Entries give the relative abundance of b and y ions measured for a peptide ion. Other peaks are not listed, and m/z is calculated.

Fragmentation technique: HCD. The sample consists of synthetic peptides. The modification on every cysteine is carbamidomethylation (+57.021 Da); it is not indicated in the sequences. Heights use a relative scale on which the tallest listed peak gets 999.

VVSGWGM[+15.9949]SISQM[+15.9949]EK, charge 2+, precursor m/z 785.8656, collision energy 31
m/z: 638.281 Int.: 999 y5
m/z: 1042.454 Int.: 739 y9
m/z: 199.144 Int.: 699 b2
m/z: 838.398 Int.: 629 y7
m/z: 147.113 Int.: 350 y1
m/z: 423.191 Int.: 290 y3
m/z: 751.365 Int.: 210 y6
m/z: 1372.587 Int.: 190 y12
m/z: 614.770 Int.: 160 y10++
m/z: 985.433 Int.: 160 y8
m/z: 286.176 Int.: 150 b3
m/z: 1285.555 Int.: 140 y11
m/z: 551.249 Int.: 130 y4
m/z: 276.155 Int.: 100 y2
m/z: 686.797 Int.: 60 y12++
m/z: 343.198 Int.: 50 b4
m/z: 820.366 Int.: 50 b8
m/z: 1228.534 Int.: 40 y10

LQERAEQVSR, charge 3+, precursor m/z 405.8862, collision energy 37
m/z: 551.784 Int.: 999 y9++
m/z: 487.754 Int.: 719 y8++
m/z: 175.119 Int.: 539 y1
m/z: 689.358 Int.: 370 y6
m/z: 262.151 Int.: 350 y2
m/z: 489.278 Int.: 350 y4
m/z: 423.233 Int.: 290 y7++
m/z: 361.219 Int.: 270 y3
m/z: 618.321 Int.: 200 y5
m/z: 242.150 Int.: 60 b2
m/z: 727.373 Int.: 30 b6
m/z: 428.220 Int.: 20 b7++
m/z: 527.294 Int.: 20 b4
m/z: 855.432 Int.: 10 b7

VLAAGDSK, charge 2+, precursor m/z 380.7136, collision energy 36
m/z: 234.145 Int.: 999 y2
m/z: 548.267 Int.: 350 y6
m/z: 147.113 Int.: 250 y1
m/z: 477.230 Int.: 230 y5
m/z: 406.193 Int.: 190 y4
m/z: 213.160 Int.: 180 b2
m/z: 349.172 Int.: 90 y3
m/z: 661.352 Int.: 60 y7
m/z: 284.197 Int.: 10 b3

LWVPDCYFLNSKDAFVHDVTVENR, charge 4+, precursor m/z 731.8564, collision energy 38
m/z: 300.171 Int.: 999 b2
m/z: 969.475 Int.: 490 y8
m/z: 832.416 Int.: 470 y7
m/z: 717.389 Int.: 450 y6
m/z: 289.162 Int.: 300 y2
m/z: 618.321 Int.: 250 y5
m/z: 175.119 Int.: 200 y1
m/z: 485.241 Int.: 190 y8++
m/z: 1068.543 Int.: 180 y9
m/z: 1286.649 Int.: 120 y11
m/z: 1215.612 Int.: 110 y10
m/z: 1401.676 Int.: 100 y12
m/z: 418.204 Int.: 90 y3
m/z: 517.273 Int.: 90 y4
m/z: 865.926 Int.: 80 y15++
m/z: 808.905 Int.: 60 y14++
m/z: 922.469 Int.: 60 y16++
m/z: 643.828 Int.: 40 y11++
m/z: 762.371 Int.: 40 b12++
m/z: 399.239 Int.: 30 b3
m/z: 765.389 Int.: 30 y13++
m/z: 1077.534 Int.: 30 y18++
m/z: 1616.803 Int.: 30 y14
m/z: 534.775 Int.: 20 y9++
m/z: 701.341 Int.: 20 y12++
m/z: 996.003 Int.: 20 y17++
m/z: 1529.771 Int.: 20 y13
m/z: 611.319 Int.: 10 b5

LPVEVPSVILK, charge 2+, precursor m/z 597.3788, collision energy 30
m/z: 540.837 Int.: 999 y10++
m/z: 656.434 Int.: 519 y6
m/z: 884.545 Int.: 470 y8
m/z: 983.614 Int.: 340 y9
m/z: 211.144 Int.: 220 b2
m/z: 755.503 Int.: 200 y7
m/z: 439.255 Int.: 120 b4
m/z: 538.324 Int.: 100 b5
m/z: 260.197 Int.: 80 y2
m/z: 821.477 Int.: 80 b8
m/z: 147.113 Int.: 70 y1
m/z: 310.213 Int.: 70 b3
m/z: 1080.666 Int.: 70 y10
m/z: 934.561 Int.: 50 b9
m/z: 373.281 Int.: 40 y3
m/z: 492.310 Int.: 20 y9++
m/z: 559.381 Int.: 10 y5
m/z: 722.408 Int.: 10 b7

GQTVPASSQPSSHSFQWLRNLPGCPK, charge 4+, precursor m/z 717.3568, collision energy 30
m/z: 827.741 Int.: 999 y22+++
m/z: 1006.002 Int.: 626 y17++
m/z: 287.135 Int.: 283 b3
m/z: 186.087 Int.: 239 b2
m/z: 244.166 Int.: 149 y2
m/z: 558.270 Int.: 119 y5
m/z: 771.711 Int.: 89 y20+++
m/z: 1157.063 Int.: 89 y20++
m/z: 795.390 Int.: 75 y21+++
m/z: 671.004 Int.: 60 y17+++
m/z: 821.744 Int.: 60 b23+++
m/z: 870.444 Int.: 60 y14++
m/z: 1113.547 Int.: 60 y19++
m/z: 386.203 Int.: 45 b4
m/z: 860.764 Int.: 45 y23+++
m/z: 957.476 Int.: 45 y16++
m/z: 742.701 Int.: 30 y19+++
m/z: 801.914 Int.: 30 y13++
m/z: 913.960 Int.: 30 y15++
m/z: 1070.031 Int.: 30 y18++
m/z: 1192.582 Int.: 30 y21++
m/z: 1241.108 Int.: 30 y22++
m/z: 894.447 Int.: 15 y24+++

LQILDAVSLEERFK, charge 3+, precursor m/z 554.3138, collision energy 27
m/z: 710.396 Int.: 999 y12++
m/z: 653.854 Int.: 330 y11++
m/z: 242.150 Int.: 310 b2
m/z: 774.425 Int.: 150 y13++
m/z: 908.484 Int.: 130 y7
m/z: 597.312 Int.: 120 y10++
m/z: 539.798 Int.: 60 y9++
m/z: 708.367 Int.: 50 y5
m/z: 355.234 Int.: 40 b3
m/z: 1193.616 Int.: 40 y10
m/z: 454.745 Int.: 30 y7++
m/z: 579.325 Int.: 30 y4
m/z: 821.452 Int.: 30 y6
m/z: 1007.552 Int.: 30 y8
m/z: 504.280 Int.: 20 y8++
m/z: 1078.589 Int.: 20 y9
m/z: 450.282 Int.: 10 y3

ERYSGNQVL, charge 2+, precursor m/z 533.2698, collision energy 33
m/z: 835.369 Int.: 999 b7
m/z: 707.311 Int.: 340 b6
m/z: 418.188 Int.: 160 b7++
m/z: 354.159 Int.: 140 b6++
m/z: 593.268 Int.: 140 b5
m/z: 132.102 Int.: 110 y1
m/z: 934.438 Int.: 100 b8
m/z: 231.170 Int.: 90 y2
m/z: 536.246 Int.: 60 b4
m/z: 286.151 Int.: 40 b2
m/z: 467.723 Int.: 20 b8++